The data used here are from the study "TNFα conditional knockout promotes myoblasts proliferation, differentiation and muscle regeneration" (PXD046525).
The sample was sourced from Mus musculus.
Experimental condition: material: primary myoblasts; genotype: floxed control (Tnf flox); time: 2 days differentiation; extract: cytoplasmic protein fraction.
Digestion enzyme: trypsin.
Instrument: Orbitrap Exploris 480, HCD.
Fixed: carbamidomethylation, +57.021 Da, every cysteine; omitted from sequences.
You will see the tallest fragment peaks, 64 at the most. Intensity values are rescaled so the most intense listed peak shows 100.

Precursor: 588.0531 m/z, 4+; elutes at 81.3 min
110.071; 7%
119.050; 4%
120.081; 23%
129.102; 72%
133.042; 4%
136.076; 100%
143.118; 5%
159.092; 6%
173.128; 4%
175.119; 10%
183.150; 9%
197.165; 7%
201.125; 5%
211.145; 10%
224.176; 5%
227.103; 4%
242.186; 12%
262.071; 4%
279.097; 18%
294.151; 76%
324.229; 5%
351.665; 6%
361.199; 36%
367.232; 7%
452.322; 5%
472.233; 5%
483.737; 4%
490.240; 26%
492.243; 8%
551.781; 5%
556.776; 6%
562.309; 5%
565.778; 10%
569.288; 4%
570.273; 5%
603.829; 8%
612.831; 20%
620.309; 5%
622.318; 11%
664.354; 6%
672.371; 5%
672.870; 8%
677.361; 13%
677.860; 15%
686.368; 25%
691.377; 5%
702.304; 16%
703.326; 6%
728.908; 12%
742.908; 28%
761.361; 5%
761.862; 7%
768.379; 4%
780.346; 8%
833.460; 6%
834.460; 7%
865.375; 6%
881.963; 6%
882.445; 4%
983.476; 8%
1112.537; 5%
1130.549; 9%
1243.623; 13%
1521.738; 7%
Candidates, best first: {"KIPLLCNFHTFLYDPEWR": "99%"}
Modifications: only the fixed ones | Chemical formula: C112H161N27O27S | Monoisotopic mass: 2348.1776 Da | Mass error: +2.4 ppm | Share of listed intensity explained: 61% | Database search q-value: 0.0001 | Observed mass: 2348.183 Da
Annotation:
175.119,y1 +R
361.199,y2 +W
490.240,y3 +E
294.151,y4^2 +P
351.665,y5^2 +D
242.186,b2 +KI
452.322,b4 +PL
562.309,b9^2
612.831,b10^2 +T
686.368,b11^2 +F
742.908,b12^2 +L
472.233,y3-H2O
569.288,y4-H2O
570.273,y4-NH3
224.176,b2-H2O
603.829,b10-H2O^2
677.361,b11-H2O^2
677.860,b11-NH3^2
183.150,internal IP-CO
211.145,internal IP
227.103,internal PE
279.097,internal YD
324.229,internal IPL
110.071,immonium H
120.081,immonium F
133.042,immonium C(cam)
136.076,immonium Y
159.092,immonium W